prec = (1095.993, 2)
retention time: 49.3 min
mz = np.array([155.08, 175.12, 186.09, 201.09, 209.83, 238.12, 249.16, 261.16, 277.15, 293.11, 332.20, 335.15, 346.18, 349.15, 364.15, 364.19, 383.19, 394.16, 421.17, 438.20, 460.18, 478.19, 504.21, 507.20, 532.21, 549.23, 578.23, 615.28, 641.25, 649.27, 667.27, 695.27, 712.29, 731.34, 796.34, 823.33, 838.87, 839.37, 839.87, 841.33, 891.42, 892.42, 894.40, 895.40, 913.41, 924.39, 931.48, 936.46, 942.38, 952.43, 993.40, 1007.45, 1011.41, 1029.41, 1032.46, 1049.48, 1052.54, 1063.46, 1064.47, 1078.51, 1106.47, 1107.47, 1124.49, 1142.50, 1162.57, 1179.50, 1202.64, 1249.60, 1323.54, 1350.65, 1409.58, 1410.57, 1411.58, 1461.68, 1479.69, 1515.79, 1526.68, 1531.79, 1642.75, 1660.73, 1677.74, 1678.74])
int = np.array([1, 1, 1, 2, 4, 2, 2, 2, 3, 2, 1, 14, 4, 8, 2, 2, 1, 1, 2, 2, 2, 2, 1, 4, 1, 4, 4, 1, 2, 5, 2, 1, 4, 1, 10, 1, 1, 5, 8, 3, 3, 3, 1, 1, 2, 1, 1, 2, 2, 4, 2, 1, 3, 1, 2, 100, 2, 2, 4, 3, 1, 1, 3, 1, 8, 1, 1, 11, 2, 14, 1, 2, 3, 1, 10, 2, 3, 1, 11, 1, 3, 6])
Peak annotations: y1 = 175.12; y2 = 335.15; y4 = 507.20; y5 = 578.23; y6 = 649.27; y7 = 796.34; y8 = 895.40; y9 = 952.43; y10 = 1049.48; y11 = 1162.57; y12 = 1249.60; y13 = 1350.65; y14 = 1479.69; y15 = 1642.75; b2 = 201.09; b3 = 364.15; b4 = 421.17; b5 = 549.23; b6 = 712.29; b7 = 841.33; b8 = 942.38; b9 = 1029.41; b10 = 1142.50; y10-NH3 = 1032.46; y14-H2O = 1461.68; y14-H2O^2 = 731.34; b5-NH3 = 532.21; b6-NH3 = 695.27; b7-H2O = 823.33; b9-H2O = 1011.41; b10-H2O = 1124.49; int(PG) = 155.08; int(GQ) = 186.09; int(EY) = 293.11; int(YGQ) = 349.15; int(YET) = 394.16; int(EYGQ) = 478.19
Best hit: AEYGQYETSIPGVFAAGDC[Carbamidomethyl]R
Reliability: 0.99
Other contenders: n/a
Share of listed intensity explained: 71%; Bonds covered: 17 of 19; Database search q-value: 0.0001; Protein's organism: Synechocystis sp.

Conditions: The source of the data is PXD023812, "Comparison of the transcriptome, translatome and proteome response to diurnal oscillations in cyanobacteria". The sample comes from Synechocystis sp. PCC 6803 substr. GT-I. Sample conditions: strain: PCC 6803 substrain GT-I; material: cells; medium: BG-11; setting: turbidostat photobioreactor, artificial day-night light regime, 7% CO2. Proteins were digested with trypsin. Instrument: Q Exactive HF (fragmentation by HCD).